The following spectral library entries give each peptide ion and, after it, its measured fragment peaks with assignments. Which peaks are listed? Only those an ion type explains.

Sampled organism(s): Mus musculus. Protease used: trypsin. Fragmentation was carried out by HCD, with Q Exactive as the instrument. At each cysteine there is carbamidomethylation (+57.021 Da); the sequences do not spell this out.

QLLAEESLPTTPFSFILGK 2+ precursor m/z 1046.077
mz[201.088]=9 = int. AE
mz[214.155]=5 = a2
mz[242.149]=23 = b2
mz[259.092]=4 = int. EE
mz[330.128]=8 = int. AEE
mz[338.206]=6 = b3-NH3
mz[355.236]=10 = b3
mz[409.242]=6 = b4-NH3
mz[426.271]=5 = b4
mz[664.403]=9 = y6
mz[771.391]=7 = b7
mz[866.456]=8 = b8-H2O
mz[908.529]=12 = y8
mz[1207.672]=100 = y11
mz[1407.792]=18 = y13
mz[1536.825]=22 = y14
Certainty: 99%

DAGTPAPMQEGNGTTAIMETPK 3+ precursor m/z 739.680
mz[159.077]=85 = a2
mz[169.098]=14 = int. PA
mz[187.071]=82 = b2
mz[226.155]=11 = y2-H2O
mz[229.100]=16 = int. PM
mz[240.098]=11 = int. QE-H2O
mz[244.092]=78 = b3
mz[244.165]=98 = y2
mz[258.108]=14 = int. QE
mz[317.146]=16 = a4
mz[327.130]=18 = b4-H2O
mz[345.140]=100 = b4
mz[345.213]=45 = y3
mz[357.159]=47 = int. PMQ
mz[474.256]=30 = y4
mz[486.201]=16 = int. PMQE
mz[495.220]=49 = b6-H2O
mz[513.226]=10 = b6
mz[605.297]=81 = y5
mz[718.381]=66 = y6
mz[729.854]=10 = y14-H2O(2+)
mz[789.420]=50 = y7
mz[843.896]=17 = y16-H2O(2+)
mz[852.902]=34 = y16(2+)
mz[927.934]=15 = y18-H2O(2+)
mz[936.940]=28 = y18(2+)
mz[991.511]=12 = y9
mz[1048.528]=43 = y10
mz[1219.599]=11 = y12
Certainty: 99%

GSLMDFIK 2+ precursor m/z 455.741
mz[84.082]=4 = K-NH3 immonium
mz[86.097]=100 = L/I immonium
mz[104.053]=3 = M immonium
mz[117.067]=5 = a2
mz[120.081]=4 = F immonium
mz[129.103]=8 = y1-H2O
mz[130.086]=3 = y1-NH3
mz[145.061]=10 = b2
mz[147.114]=15 = y1
mz[240.135]=7 = b3-H2O
mz[247.075]=4 = int. MD
mz[260.197]=4 = y2
mz[263.102]=4 = int. DF
mz[360.159]=2 = int. LMD
mz[394.144]=13 = int. MDF
mz[407.264]=4 = y3
mz[522.293]=12 = y4
mz[653.332]=24 = y5
mz[766.419]=4 = y6
Certainty: 99%